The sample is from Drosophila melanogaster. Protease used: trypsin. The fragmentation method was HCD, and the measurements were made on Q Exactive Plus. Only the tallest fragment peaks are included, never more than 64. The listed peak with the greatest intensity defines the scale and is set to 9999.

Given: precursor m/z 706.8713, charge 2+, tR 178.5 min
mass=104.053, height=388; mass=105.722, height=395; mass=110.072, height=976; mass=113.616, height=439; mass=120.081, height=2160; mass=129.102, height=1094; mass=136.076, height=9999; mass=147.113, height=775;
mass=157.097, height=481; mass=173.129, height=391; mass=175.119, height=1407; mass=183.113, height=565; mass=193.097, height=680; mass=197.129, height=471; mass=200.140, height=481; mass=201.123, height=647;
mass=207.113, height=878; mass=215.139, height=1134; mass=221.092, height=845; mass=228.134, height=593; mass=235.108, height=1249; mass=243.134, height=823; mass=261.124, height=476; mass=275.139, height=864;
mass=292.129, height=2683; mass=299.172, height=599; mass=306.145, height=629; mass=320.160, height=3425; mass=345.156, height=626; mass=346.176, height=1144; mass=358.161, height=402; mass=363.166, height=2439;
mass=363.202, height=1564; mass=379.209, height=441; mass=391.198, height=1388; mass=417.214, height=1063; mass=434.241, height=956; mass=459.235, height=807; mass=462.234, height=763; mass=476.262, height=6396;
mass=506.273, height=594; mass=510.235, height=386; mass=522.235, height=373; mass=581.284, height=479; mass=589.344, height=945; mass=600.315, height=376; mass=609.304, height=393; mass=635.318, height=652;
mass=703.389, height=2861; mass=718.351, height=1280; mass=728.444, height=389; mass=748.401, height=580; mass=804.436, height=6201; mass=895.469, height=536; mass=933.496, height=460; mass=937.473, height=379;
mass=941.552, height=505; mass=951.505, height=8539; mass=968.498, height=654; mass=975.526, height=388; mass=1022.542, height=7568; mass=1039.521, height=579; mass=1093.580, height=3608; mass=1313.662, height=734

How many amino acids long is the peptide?
13 residues in total.

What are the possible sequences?
VGYAAFTNLPGFR - confident

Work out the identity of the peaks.
imm F: 120.081
a2: 129.102
imm Y: 136.076
b2: 157.097
y1: 175.119
internal GY-CO: 193.097
internal NL-CO: 200.140
internal YA-CO: 207.113
internal GY: 221.092
internal NL: 228.134
internal YA: 235.108
internal GYA: 292.129
internal YAA: 306.145
b3: 320.160
internal FTN-H2O: 345.156
internal FTN: 363.166
a4: 363.202
y3: 379.209
b4: 391.198
a5: 434.241
y4-NH3: 459.235
b5: 462.234
y4: 476.262
y5: 589.344
b6: 609.304
y6: 703.389
y7: 804.436
y8-H2O: 933.496
b9: 937.473
y8: 951.505
y9: 1022.542
y10: 1093.580
y12: 1313.662